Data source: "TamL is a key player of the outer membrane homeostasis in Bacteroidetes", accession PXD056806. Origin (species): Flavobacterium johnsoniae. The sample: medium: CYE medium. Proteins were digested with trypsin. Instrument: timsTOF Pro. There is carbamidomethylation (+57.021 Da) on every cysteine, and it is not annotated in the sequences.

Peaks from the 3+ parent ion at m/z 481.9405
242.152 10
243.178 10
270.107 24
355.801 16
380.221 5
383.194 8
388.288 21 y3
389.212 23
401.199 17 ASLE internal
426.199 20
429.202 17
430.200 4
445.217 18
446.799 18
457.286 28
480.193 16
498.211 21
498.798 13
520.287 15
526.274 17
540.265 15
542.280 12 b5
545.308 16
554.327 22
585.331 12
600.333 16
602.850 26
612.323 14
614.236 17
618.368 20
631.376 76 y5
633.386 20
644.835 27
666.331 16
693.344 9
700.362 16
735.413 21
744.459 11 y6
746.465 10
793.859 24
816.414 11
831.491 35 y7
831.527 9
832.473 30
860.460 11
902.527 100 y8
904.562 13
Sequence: IEDAIASLENIKK (near certain, 99%)
Modified residues: none
Error: +1.1 ppm
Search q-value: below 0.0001
Order not fixed by the main ion series: I1-I5, E9-N10, I11-K13